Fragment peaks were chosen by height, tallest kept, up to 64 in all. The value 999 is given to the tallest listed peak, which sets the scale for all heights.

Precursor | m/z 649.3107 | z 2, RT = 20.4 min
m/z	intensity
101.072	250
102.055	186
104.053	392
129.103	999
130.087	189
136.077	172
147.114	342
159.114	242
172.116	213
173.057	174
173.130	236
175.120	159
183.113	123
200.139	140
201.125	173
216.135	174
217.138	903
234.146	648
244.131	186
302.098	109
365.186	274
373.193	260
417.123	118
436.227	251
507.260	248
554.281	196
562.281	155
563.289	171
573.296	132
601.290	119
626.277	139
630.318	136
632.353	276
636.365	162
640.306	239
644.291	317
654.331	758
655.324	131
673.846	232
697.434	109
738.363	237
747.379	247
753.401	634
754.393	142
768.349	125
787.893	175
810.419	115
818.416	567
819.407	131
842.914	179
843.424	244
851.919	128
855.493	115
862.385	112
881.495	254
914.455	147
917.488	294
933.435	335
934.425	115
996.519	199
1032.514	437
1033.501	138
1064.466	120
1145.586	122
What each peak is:
  147.114 y1
  234.146 y2
  365.186 y3
  436.227 y4
  507.260 y5
  654.331 y6
  753.401 y7
  881.495 y8
  996.519 y9
  563.289 y10++
  173.057 b2
  302.098 b3
  417.123 b4
  644.291 b6
  933.435 b9
  1064.466 b10
  129.103 y1-H2O
  130.087 y1-NH3
  216.135 y2-H2O
  554.281 y10-H2O++
  626.277 b6-H2O
  640.306 precursor-H2O++
  244.131 int(DK)
  102.055 imm E
  104.053 imm M
Interpretation: GDEDKVFAAMSK 99%
Modified residues: none; Precursor error: +3.7 ppm; Matched intensity: 49%; Cleavages seen: 10 of 11; From protein: Elongation factor G (C3Y92_19550, A0A4P6HPS9); Order not fixed by the main ion series: G1-D2

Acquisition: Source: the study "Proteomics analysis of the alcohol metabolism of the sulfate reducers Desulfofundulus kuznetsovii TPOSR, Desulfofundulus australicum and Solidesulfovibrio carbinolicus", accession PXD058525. The proteins underwent trypsin digestion. Note that the data were acquired on Orbitrap Exploris 480 with HCD fragmentation.